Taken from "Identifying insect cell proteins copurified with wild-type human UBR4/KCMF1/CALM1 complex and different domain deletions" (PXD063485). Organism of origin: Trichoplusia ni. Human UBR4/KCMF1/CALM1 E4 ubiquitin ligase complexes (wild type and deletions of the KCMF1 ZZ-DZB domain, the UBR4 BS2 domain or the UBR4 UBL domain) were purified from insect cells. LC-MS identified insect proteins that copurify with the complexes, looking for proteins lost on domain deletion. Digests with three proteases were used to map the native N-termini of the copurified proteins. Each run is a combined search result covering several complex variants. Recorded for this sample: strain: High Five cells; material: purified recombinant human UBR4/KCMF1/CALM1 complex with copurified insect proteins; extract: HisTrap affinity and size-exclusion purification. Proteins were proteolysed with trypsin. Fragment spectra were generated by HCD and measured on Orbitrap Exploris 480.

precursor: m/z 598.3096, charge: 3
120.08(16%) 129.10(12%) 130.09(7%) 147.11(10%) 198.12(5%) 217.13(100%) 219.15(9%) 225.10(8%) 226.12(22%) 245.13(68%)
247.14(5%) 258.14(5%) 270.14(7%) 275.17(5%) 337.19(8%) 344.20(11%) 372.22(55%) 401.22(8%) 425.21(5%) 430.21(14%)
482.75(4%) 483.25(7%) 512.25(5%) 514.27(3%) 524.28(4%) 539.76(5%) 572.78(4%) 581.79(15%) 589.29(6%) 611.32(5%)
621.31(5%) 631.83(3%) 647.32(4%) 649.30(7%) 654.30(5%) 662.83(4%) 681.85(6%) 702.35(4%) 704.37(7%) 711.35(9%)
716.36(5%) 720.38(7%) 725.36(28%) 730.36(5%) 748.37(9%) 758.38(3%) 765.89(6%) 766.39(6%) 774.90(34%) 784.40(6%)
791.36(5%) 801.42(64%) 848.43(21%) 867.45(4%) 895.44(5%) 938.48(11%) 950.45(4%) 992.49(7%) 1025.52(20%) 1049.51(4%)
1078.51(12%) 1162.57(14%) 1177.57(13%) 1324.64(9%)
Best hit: PFVSTVHSHPGFQPQK
ID confidence: 0.99
Calculated mass: 1791.9057 Da; Precursor mass error: +0.7 ppm; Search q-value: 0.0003; Protein: SWI/SNF-related matrix-associated actin-dependent regulator of chromatin subfamily E member 1-like isoform X1 (LOC113500358, A0A7E5W8B8); Protein positions: 109-124; Peptide ends: one end was not made by the enzyme; Order not fixed by the main ion series: T5-V6, G11-F12
Peak identities:
ion	m/z
immonium F	120.08
y1-18	129.10
y1-17	130.09
y1	147.11
internal QP-28	198.12
a2	217.13
internal FV-28	219.15
internal HS	225.10
internal QP	226.12
b2	245.13
internal FV	247.14
y2-17	258.14
y2	275.17
b3	344.20
y3	372.22
y7^2+	401.22
internal STVH	425.21
internal PGFQ	430.21
y4-17	483.25
b5-18	514.27
y10-18^2+	572.78
y10^2+	581.79
b12^2+	647.32
y12^2+	681.85
b13-18^2+	702.35
y6	704.37
b13^2+	711.35
y13-18^2+	716.36
y13^2+	725.36
y14-18^2+	765.89
y14-17^2+	766.39
y14^2+	774.90
y7-17	784.40
y7	801.42
y15^2+	848.43
y8	938.48
b9	992.49
y9	1025.52
y10	1162.57